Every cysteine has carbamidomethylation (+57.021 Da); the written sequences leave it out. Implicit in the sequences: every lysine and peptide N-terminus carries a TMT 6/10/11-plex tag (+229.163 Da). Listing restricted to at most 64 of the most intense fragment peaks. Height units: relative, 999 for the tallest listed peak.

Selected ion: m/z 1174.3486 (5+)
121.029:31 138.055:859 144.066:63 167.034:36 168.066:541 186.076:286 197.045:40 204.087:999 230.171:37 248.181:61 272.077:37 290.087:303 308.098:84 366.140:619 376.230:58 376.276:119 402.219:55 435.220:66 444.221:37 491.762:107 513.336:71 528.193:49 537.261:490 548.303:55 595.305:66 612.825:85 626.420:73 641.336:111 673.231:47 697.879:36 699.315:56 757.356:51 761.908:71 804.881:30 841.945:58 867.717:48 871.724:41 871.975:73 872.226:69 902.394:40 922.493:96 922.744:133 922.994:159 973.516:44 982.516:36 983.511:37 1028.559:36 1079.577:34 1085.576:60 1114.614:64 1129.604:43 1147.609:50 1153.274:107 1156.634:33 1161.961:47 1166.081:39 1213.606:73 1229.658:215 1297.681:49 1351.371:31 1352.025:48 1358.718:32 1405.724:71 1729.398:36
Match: GDTHTQILEGLQFNLTQTSEADIHK carrying about 2612 Da of N-glycan of unsettled composition, taking the precursor as the M+1 isotope peak
Conf.: 90%
Alternative assignments: nothing close
Matched peaks: y1 376.276, y2 513.336, y3 626.420, y7 1028.559, y8 1129.604, y10 1358.718, b2 402.219, b6^2 435.220, b7 982.516, b7^2 491.762, b8^2 548.303, b9^2 612.825, b10^2 641.336, b11^2 697.879, b12^2 761.908, b20-NH3^2 1213.606, oxonium HexNAc fragment 138.055, oxonium HexNAc fragment 144.066, oxonium HexNAc-2H2O 168.066, oxonium HexNAc-H2O 186.076, oxonium HexNAc 204.087, oxonium HexHexNAc 366.140, oxonium Hex2HexNAc 528.193, Y0^3 1085.576, Y1^3 1153.274, Y1^2 1729.398, cleaved tag 230.171, b7 isotope 983.511

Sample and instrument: Species: Mus musculus. Plasma depleted of albumin, transferrin and IgG, TMT 10-plex labelled, peptides fractionated by HiRIEF (IPG 3-10), then LC-MS/MS on Q Exactive HF. Recorded for this sample: strain: NOD; fraction: HiRIEF fraction 02. The peptides come from proteins digested with trypsin. Spectra were acquired by HCD fragmentation; the instrument was Q Exactive HF.